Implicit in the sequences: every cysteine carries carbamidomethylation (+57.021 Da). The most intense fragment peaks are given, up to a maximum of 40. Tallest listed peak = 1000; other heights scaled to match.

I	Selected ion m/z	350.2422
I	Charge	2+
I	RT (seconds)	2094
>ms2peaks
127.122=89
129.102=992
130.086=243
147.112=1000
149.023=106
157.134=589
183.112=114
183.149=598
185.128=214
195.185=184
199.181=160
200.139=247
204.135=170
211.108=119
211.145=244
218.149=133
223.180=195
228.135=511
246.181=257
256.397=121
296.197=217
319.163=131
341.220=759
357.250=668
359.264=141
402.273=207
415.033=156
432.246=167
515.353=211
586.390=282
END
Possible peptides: {"LAGVLVK": 0.70, "LAAILAK": 0.20}
Measured neutral mass: 698.470 Da
Explained peaks, assuming the first:
m/z 147.112: y1
m/z 246.181: y2
m/z 359.264: y3
m/z 515.353: y5
m/z 586.390: y6
m/z 185.128: b2
m/z 341.220: b4
m/z 129.102: y1-H2O
m/z 130.086: y1-NH3
m/z 157.134: a2
m/z 228.135: int. AGV

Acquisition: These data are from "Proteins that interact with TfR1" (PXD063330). Derived from Homo sapiens. Experimental condition: material: cell lysate immunoprecipitate; genotype: stable Flag-TfR1 expression; treatment: anti-Flag pull-down (bait Flag-TfR1); extract: anti-Flag immunoprecipitation, gel-excised tryptic digest. Proteins were digested with trypsin. How were the spectra acquired? On Q Exactive, using HCD.